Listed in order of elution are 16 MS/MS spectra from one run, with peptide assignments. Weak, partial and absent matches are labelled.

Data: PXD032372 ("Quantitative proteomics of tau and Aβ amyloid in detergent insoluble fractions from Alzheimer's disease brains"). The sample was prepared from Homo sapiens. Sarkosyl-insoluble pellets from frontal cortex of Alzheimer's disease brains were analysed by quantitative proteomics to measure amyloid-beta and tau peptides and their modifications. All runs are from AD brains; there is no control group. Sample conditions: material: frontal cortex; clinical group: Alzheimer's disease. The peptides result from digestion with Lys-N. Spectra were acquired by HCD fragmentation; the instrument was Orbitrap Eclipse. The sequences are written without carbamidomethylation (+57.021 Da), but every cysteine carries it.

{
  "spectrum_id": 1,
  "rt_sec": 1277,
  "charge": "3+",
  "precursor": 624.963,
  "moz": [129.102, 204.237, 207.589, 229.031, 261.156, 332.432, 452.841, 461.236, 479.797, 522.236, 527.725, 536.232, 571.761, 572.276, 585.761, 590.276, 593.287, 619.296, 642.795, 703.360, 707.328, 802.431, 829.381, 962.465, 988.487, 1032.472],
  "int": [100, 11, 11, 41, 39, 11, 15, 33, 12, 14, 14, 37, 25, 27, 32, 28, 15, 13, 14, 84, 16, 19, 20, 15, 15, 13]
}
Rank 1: KSHGKDEECVLEAENK
Certainty: fairly high
What each peak is:
- y1-H2O, 129.10
- y2, 261.16
- y4, 461.24
- b9-NH3 2+, 527.73
- b9 2+, 536.23
- y5-H2O, 572.28
- b10 2+, 585.76
- y5, 590.28
- parent-NH3 3+, 619.30
- y6, 703.36
- y7, 802.43
- y14 2+, 829.38
- y8, 962.47

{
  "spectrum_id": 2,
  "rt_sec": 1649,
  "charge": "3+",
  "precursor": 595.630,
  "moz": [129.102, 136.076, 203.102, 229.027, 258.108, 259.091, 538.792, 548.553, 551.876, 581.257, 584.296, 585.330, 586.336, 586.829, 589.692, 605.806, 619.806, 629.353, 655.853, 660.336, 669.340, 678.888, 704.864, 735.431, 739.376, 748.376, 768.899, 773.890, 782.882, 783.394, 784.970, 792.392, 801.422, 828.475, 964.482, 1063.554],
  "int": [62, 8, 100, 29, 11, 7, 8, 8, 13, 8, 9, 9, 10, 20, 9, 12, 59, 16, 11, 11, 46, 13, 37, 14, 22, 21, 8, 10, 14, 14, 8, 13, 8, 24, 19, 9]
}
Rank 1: KGEAAAERPGEAAVASSPS
Certainty: fairly high
What each peak is:
- y2, 203.10
- internal-GEA, 258.11
- b12 2+, 584.30
- b13 2+, 619.81
- b14-H2O 2+, 660.34
- b14 2+, 669.34
- b15 2+, 704.86
- b16-H2O 2+, 739.38
- b16 2+, 748.38
- b17-H2O 2+, 782.88
- b17-NH3 2+, 783.39

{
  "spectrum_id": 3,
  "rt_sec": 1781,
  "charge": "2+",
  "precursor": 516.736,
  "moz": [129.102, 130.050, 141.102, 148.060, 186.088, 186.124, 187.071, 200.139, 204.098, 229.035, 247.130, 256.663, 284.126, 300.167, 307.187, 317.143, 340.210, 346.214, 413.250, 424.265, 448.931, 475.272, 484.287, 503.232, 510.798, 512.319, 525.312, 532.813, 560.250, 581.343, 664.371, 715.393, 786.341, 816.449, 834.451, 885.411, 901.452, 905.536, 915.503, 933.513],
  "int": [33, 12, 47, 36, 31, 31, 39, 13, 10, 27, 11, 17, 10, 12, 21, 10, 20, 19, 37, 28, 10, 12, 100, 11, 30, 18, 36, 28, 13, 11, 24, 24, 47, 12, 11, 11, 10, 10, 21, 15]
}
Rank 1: KDCVGPEVE
Certainty: high
What each peak is:
- y1-H2O, 130.05
- y1, 148.06
- y2, 247.13
- b4, 503.23
- b5, 560.25
- b7, 786.34
- b8, 885.41

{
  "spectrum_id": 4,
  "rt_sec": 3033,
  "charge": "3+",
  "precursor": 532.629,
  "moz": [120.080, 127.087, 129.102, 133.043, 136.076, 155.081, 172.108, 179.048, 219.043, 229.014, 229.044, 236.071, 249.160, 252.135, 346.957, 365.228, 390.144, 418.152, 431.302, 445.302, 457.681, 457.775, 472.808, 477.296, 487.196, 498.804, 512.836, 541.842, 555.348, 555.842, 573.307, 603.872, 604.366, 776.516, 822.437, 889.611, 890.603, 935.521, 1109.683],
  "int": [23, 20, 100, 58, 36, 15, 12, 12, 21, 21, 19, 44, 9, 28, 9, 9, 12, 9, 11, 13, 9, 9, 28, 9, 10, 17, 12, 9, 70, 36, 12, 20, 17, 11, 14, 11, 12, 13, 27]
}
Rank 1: KHVKGILLYGPPGCG
Certainty: fairly high
What each peak is:
- Imm-C(cam), 133.04
- Imm-Y, 136.08
- y2, 236.07
- internal-GPP, 252.14
- b3, 365.23
- y4, 390.14
- b8 2+, 445.30
- y5, 487.20
- b10 2+, 555.35
- b11 2+, 603.87
- b7, 776.52
- b8, 889.61
- b10, 1109.68

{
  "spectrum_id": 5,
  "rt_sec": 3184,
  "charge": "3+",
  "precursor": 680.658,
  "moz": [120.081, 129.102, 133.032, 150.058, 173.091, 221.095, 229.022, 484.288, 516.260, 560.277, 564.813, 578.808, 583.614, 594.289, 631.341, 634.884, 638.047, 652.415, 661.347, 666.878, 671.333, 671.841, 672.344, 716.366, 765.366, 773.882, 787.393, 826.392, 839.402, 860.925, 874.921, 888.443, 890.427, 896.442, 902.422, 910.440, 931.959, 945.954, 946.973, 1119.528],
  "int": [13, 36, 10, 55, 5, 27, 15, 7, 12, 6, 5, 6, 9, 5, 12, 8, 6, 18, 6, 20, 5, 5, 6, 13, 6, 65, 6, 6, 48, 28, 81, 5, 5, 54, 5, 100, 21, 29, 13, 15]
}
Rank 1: KARLAEQAERYDDMAAAM
Certainty: fairly high
What each peak is:
- y1, 150.06
- y2, 221.10
- b12 2+, 716.37
- b13-NH3 2+, 765.37
- b13 2+, 773.88
- b14 2+, 839.40
- b15 2+, 874.92
- b16 2+, 910.44
- b17 2+, 945.95

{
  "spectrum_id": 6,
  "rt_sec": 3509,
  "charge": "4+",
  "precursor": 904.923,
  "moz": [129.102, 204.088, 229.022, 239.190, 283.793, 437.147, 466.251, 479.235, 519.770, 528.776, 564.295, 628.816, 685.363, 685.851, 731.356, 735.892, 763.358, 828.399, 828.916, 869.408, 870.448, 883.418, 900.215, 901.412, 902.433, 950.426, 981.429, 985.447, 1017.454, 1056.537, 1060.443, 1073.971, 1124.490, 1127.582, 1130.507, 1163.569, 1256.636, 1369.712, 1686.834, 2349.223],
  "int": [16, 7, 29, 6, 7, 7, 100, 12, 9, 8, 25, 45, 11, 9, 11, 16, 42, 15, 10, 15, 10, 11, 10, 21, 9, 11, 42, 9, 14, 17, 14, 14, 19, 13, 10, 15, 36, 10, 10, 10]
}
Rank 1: KAYHEQLSVAEITNACFEPANQM[Oxidation]VKCDPRHG
Certainty: fairly high
What each peak is:
- internal-CFE, 437.15
- y4, 466.25
- b8 2+, 479.24
- b9-H2O 2+, 519.77
- b9 2+, 528.78
- b10 2+, 564.30
- b11 2+, 628.82
- b12 2+, 685.36
- y13-CH4SO 2+, 731.36
- b13 2+, 735.89
- y13 2+, 763.36
- y7, 869.41
- b7, 870.45
- y15 2+, 901.41
- y16 2+, 981.43
- b9, 1056.54
- y18 2+, 1073.97
- y19 2+, 1124.49
- b10, 1127.58
- b11, 1256.64
- b12, 1369.71

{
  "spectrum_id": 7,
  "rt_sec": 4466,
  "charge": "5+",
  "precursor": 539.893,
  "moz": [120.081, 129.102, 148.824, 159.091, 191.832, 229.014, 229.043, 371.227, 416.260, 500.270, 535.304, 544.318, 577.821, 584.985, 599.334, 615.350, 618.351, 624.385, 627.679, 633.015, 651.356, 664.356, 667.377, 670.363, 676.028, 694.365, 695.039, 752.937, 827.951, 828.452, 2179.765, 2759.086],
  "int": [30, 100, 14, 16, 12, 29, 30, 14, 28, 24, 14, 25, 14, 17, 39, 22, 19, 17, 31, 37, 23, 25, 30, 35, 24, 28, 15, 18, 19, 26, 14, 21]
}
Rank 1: KELEVAEGGKAELERLQAEAQQLR
Certainty: high
What each peak is:
- b3, 371.23
- y3, 416.26
- b4, 500.27
- y4, 544.32
- b16 3+, 584.99
- b5, 599.33
- y5, 615.35
- b17 3+, 627.68
- y17 3+, 633.02
- b18 3+, 651.36
- y18 3+, 676.03
- b19 3+, 694.37
- y14 2+, 827.95
- y14 2+ isotope, 828.45

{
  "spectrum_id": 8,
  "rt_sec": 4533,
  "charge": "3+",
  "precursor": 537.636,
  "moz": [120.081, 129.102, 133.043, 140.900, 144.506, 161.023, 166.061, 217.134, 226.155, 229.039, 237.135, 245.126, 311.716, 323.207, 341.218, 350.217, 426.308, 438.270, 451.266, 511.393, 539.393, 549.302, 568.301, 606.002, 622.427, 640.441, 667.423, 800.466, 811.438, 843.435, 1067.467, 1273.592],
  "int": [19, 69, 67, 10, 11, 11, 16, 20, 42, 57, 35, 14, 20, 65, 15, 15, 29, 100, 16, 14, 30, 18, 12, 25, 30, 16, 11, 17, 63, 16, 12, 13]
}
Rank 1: KIAILTCPFEPPKP
Certainty: fairly high
What each peak is:
- Imm-F, 120.08
- Imm-C(cam), 133.04
- y2-H2O, 226.16
- b6-H2O 2+, 311.72
- y3-H2O, 323.21
- y3, 341.22
- b4, 426.31
- y4, 438.27
- b5, 539.39
- y5-H2O, 549.30
- b6-H2O, 622.43
- b6, 640.44
- b7, 800.47
- y7, 811.44

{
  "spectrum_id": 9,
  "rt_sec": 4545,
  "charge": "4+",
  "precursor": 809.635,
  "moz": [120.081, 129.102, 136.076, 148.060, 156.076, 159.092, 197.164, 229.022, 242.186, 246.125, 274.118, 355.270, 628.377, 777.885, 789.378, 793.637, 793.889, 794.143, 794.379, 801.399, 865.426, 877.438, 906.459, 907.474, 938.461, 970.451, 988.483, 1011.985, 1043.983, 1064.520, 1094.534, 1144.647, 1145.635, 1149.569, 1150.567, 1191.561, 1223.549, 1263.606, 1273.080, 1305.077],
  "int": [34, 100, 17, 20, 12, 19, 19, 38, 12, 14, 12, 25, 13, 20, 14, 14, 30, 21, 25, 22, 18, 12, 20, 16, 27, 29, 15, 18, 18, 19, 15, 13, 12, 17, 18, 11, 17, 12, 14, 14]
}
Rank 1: KLISWYDNEFGYSNRVVDLM[Oxidation]AHM[Oxidation]ASKE
Certainty: fairly high
What each peak is:
- Imm-F, 120.08
- Imm-Y, 136.08
- y1, 148.06
- Imm-W, 159.09
- b2, 242.19
- b3, 355.27
- b5, 628.38
- parent-CH4SO 4+, 793.64
- parent-CH4SO 4+ isotope, 793.89
- parent-CH4SO 4+ 2nd isotope, 794.14
- b7, 906.46
- y17 2+, 970.45
- y18-CH4SO 2+, 1011.99
- y18 2+, 1043.98
- b19 2+, 1150.57

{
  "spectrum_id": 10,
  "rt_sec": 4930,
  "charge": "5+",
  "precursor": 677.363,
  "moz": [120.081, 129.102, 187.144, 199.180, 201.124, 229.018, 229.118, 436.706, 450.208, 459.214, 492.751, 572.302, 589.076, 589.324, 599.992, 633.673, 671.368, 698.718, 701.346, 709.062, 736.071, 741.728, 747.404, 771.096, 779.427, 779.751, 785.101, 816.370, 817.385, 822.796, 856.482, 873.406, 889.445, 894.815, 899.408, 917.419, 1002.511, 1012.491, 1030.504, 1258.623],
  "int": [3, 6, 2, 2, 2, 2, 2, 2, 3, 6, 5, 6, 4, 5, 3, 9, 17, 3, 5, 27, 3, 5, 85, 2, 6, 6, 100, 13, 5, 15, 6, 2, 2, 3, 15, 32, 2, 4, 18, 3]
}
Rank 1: KGLGTDEDTIIDIITHRSNVQRQQIRQTF
Certainty: fairly high
What each peak is:
- Imm-F, 120.08
- internal-ID-CO, 201.12
- internal-ID, 229.12
- b9-H2O 2+, 450.21
- b9 2+, 459.21
- b6, 572.30
- y14 3+, 599.99
- y15 3+, 633.67
- y16 3+, 671.37
- b7, 701.35
- y17 3+, 709.06
- y18 3+, 747.40
- y19 3+, 785.10
- b8, 816.37
- y20 3+, 822.80
- y21 3+, 856.48
- y22 3+, 894.82
- b9-H2O, 899.41
- b9, 917.42
- a10, 1002.51
- b10-H2O, 1012.49
- b10, 1030.50
- b12, 1258.62

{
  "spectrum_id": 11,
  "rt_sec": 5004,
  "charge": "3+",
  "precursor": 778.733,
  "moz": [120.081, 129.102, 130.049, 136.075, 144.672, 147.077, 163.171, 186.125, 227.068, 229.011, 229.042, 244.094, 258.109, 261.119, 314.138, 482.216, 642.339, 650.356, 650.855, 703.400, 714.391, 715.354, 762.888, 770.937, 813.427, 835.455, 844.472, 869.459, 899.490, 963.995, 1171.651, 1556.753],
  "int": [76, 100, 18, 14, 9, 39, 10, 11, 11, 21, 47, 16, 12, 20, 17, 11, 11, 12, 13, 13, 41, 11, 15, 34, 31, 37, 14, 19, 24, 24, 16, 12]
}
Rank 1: KINAEFLRAQQQLEQEFNQ
Certainty: high
What each peak is:
- Imm-F, 120.08
- y1-NH3, 130.05
- y1, 147.08
- y2-NH3, 244.09
- internal-EQ, 258.11
- y2, 261.12
- b11 2+, 650.36
- b11 2+ isotope, 650.86
- b12 2+, 714.39
- b13 2+, 770.94
- b14 2+, 835.46
- b15 2+, 899.49
- b16 2+, 964.00
- b10, 1171.65

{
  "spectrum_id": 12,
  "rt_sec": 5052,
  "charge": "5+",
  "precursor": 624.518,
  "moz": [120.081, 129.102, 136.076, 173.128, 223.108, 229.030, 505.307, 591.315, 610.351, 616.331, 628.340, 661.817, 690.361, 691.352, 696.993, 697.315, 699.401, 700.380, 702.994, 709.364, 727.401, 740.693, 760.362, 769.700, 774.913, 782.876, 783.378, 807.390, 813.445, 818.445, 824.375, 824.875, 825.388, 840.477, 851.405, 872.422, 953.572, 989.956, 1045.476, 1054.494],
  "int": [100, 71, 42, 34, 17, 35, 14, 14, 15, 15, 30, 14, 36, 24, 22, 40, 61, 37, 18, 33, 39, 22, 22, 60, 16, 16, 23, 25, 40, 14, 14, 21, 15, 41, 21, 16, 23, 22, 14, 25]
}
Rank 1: KDALLSALSIQNYHLECNETKSWIRE
Certainty: fairly high
What each peak is:
- Imm-Y, 136.08
- b6-H2O, 610.35
- y10 2+, 661.82
- y5, 690.36
- b7, 699.40
- b13-H2O 2+, 700.38
- y16 3+, 702.99
- y17 3+, 740.69
- y18 3+, 769.70
- y12 2+, 782.88
- y12 2+ isotope, 783.38
- y19 3+, 807.39
- y6, 818.45
- y13 2+, 851.41
- y15 2+, 989.96
- y16-NH3 2+, 1045.48

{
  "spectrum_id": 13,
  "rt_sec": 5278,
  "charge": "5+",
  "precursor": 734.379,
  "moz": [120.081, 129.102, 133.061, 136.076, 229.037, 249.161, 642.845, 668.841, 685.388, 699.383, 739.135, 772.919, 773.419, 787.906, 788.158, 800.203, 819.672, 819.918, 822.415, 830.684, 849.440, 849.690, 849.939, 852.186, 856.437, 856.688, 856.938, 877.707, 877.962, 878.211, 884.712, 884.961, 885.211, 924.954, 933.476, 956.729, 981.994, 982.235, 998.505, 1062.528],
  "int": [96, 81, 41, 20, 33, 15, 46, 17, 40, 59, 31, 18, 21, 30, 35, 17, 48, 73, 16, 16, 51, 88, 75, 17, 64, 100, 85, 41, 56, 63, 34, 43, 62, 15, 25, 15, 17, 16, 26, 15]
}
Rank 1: KRQLPFRGDEGIFEESFIEERRQGLEQFIN
Certainty: low
What each peak is:
- Imm-F, 120.08
- y1, 133.06
- b11 2+, 642.85
- b12 2+, 699.38
- b13 2+, 772.92
- b13 2+ isotope, 773.42
- y15-NH3 2+, 924.95
- y15 2+, 933.48
- y17 2+, 1062.53

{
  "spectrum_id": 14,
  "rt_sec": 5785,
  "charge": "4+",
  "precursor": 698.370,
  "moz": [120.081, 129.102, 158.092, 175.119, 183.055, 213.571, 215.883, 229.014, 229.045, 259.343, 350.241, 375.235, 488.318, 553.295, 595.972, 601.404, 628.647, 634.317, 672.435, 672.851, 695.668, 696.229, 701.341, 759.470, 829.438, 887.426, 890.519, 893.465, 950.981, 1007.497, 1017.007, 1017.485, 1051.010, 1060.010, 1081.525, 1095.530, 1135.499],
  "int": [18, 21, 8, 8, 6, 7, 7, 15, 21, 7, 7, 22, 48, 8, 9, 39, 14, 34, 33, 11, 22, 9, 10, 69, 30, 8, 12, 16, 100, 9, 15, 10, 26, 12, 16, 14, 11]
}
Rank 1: KQAEFGRREIEIAEQDMSALISLR
Certainty: fairly high
What each peak is:
- b2-H2O 2+, 120.08
- y1-NH3, 158.09
- y1, 175.12
- y3, 375.24
- y4, 488.32
- b14 3+, 553.30
- b15 3+, 595.97
- y5, 601.40
- b16 3+, 634.32
- y6, 672.44
- b11 2+, 672.85
- y7, 759.47
- b14 2+, 829.44
- y8, 890.52
- b15 2+, 893.47
- b16 2+, 950.98
- b17-H2O 2+, 1007.50
- b18-H2O 2+, 1051.01
- b18 2+, 1060.01
- b19 2+, 1095.53

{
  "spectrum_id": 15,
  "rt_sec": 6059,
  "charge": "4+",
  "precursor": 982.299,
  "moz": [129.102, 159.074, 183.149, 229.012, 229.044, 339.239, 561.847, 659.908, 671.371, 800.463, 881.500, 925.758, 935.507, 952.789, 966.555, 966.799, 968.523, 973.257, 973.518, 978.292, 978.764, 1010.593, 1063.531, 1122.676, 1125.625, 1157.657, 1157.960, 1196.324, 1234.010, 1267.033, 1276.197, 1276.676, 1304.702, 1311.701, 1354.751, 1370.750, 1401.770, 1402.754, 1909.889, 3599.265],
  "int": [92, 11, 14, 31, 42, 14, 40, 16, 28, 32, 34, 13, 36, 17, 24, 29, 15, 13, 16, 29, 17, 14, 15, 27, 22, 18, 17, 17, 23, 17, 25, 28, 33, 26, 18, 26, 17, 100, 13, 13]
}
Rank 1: KVLDSGAPIKIPVGPETLGRIM[Oxidation]NVIGEPIDERGPIKT
Certainty: fairly high
What each peak is:
- internal-PIK, 339.24
- b11 2+, 561.85
- b13 2+, 659.91
- b7, 671.37
- y7, 800.46
- b9, 881.50
- y26 3+, 935.51
- b11, 1122.68
- y10, 1125.63
- y33 3+, 1157.66
- y23 2+, 1276.20
- y24 2+, 1304.70
- y12, 1311.70
- y26-CH4SO 2+, 1370.75
- y26 2+, 1402.75

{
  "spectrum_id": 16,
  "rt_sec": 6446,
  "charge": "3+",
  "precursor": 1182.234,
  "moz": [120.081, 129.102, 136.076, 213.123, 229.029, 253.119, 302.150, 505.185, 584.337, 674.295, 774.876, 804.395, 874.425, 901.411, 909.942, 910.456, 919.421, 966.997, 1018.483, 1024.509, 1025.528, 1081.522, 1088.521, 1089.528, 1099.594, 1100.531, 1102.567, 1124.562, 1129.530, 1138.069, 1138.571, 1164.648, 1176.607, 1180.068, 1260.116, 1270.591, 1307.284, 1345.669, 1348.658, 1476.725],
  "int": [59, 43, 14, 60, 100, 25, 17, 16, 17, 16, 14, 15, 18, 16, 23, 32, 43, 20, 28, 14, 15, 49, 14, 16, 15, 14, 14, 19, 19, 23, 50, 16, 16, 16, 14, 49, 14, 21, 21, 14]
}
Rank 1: KDVESDSAKQFLQAAEAIDDIPFGITSNSDVFS
Certainty: fairly high
What each peak is:
- Imm-F, 120.08
- y2, 253.12
- internal-PFG, 302.15
- b6, 674.30
- b16 2+, 874.43
- b17 2+, 909.94
- b20 2+, 1081.52
- b10, 1088.52
- b10 isotope, 1089.53
- b21-NH3 2+, 1129.53
- b21 2+, 1138.07
- b21 2+ isotope, 1138.57
- b23 2+, 1260.12
- y12, 1270.59
- b12, 1348.66
- b13, 1476.73